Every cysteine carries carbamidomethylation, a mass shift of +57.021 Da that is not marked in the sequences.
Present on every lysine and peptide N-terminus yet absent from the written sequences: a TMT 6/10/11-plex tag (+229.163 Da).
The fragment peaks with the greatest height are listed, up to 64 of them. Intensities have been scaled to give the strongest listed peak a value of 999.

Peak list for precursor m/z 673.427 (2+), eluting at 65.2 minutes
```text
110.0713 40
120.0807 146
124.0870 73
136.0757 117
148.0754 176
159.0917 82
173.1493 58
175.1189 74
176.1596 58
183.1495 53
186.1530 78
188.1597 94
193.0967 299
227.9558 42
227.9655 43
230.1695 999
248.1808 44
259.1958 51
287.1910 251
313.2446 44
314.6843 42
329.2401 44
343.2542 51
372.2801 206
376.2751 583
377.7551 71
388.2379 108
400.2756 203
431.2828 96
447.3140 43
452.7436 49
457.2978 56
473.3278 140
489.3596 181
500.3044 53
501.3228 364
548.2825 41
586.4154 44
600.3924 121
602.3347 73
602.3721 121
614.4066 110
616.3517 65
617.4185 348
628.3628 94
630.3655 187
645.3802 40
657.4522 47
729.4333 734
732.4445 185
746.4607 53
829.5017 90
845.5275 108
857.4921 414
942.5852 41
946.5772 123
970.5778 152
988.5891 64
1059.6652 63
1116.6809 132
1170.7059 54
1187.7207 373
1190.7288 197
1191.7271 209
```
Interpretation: GLTLDQIK
How sure: 0.99
PTMs: only the fixed ones
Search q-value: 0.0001
From protein: Calcium-transporting ATPase sarcoplasmic/endoplasmic reticulum type (SERCA, P22700)
Location: 23-30
Taxon: Drosophila melanogaster
Precursor neutral mass: 1344.839 Da
Residues whose order the peaks leave open: none
Fragment ions: 230.1695 = intact tag, 259.1958 = a1, 287.1910 = b1, 372.2801 = a2, 376.2751 = y1, 400.2756 = b2, 473.3278 = a3, 489.3596 = y2, 501.3228 = b3, 586.4154 = a4, 600.3924 = y3-NH3, 614.4066 = b4, 617.4185 = y3, 729.4333 = b5, 732.4445 = y4, 829.5017 = a6, 845.5275 = y5, 857.4921 = b6, 942.5852 = a7, 946.5772 = y6, 970.5778 = b7, 1059.6652 = y7

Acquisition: Material from Drosophila melanogaster was analysed. Experimental condition: material: embryos; time: 18-24 h after egg laying; extract: anti-HA immunoprecipitation; mixed conditions: BRWD3-HA IP and Oregon-R control IP, 3 replicates each. The protease here was trypsin. Acquisition: HCD on Orbitrap Fusion.